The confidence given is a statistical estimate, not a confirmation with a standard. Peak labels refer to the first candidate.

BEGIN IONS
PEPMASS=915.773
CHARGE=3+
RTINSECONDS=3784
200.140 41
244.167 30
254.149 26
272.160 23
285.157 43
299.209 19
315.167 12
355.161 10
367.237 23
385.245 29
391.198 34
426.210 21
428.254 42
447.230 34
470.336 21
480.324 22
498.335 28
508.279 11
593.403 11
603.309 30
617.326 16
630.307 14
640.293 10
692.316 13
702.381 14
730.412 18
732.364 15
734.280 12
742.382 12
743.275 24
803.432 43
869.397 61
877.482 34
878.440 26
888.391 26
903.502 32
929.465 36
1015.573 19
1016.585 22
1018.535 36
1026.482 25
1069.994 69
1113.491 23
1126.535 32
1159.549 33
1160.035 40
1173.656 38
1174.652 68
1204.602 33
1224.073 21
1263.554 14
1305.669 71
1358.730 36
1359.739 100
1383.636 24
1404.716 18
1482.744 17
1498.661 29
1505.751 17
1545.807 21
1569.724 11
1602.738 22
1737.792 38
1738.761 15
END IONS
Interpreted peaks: b3 (299.21) | b4 (428.25) | y5 (617.33) | b6 (630.31) | y6 (730.41) | y7 (877.48) | b8 (888.39) | y15++ (929.47) | y19++ (1159.55) | y20++ (1224.07) | b11 (1263.55) | y12 (1482.74)
Shortlist:
- IGKESDEEPFMFSENKFLENQVK [90%]
Modifications: none
Elemental formula: C122H185N29O41S
Matched intensity: 16%
Bonds covered: 8 of 22
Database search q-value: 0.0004
Taxon: Plasmodium falciparum
Residues the ladder does not order: I1-K3, S5-D6, P9-M11, F12-K16, E19-K23

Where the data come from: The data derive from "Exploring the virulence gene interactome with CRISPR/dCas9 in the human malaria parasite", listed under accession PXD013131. Taxonomy: Plasmodium falciparum 3D7. Formaldehyde cross-linked ring-stage parasites, nuclear chromatin sonicated, anti-HA immunoprecipitation of dCas9-3HA, on-bead trypsin/LysC digestion, C18 StageTip desalting; nanoLC-MS/MS data-dependent label-free on Q Exactive HF-X. Conditions of this sample: strain: 3D7. Digest: trypsin. Peptides were fragmented with HCD and the spectra were recorded on Q Exactive HF-X.